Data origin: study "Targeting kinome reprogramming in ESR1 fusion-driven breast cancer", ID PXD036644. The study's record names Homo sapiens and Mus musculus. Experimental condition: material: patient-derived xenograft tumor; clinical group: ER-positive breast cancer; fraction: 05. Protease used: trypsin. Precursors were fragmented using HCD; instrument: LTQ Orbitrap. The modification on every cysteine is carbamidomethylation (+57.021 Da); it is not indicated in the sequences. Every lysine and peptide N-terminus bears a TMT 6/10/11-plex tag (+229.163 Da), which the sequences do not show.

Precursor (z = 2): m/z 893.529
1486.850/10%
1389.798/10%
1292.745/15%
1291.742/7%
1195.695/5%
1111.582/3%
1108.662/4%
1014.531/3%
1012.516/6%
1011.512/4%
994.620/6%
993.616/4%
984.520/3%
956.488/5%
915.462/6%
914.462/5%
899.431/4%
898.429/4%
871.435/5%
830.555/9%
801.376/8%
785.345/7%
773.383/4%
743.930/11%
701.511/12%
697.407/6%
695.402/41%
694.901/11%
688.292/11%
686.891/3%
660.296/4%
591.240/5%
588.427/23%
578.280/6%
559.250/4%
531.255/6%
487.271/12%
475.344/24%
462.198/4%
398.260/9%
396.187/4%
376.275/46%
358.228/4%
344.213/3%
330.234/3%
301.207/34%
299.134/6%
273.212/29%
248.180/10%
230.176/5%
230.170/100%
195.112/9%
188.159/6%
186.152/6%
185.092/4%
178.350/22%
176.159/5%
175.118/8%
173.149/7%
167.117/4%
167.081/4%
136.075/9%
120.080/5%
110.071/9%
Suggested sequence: APPPSNYEILVK (99%)
Modified residues: only the fixed ones
Formula: C78[13C]8H138N16[15N]2O22
Calculated monoisotopic mass: 1785.0442 Da
Explained intensity: 52%
Backbone bonds with an ion: 9 of 11
Protein: Exosome complex exonuclease RRP44 (DIS3, Q9Y2L1)
Specificity: one end was not made by the enzyme
Annotation: y1 376.275, y2 475.344, y3 588.427, y4 701.511, y5 830.555, y6 993.616, y9 1291.742, y10^2+ 694.901, b1 301.207, b2 398.260, a1 273.212, int. PSN 299.134, int. PPSN 396.187, int. PSNY 462.198, int. PPSNY 559.250, int. PSNYE 591.240, int. PPSNYE 688.292, imm Y 136.075, tag ion 230.170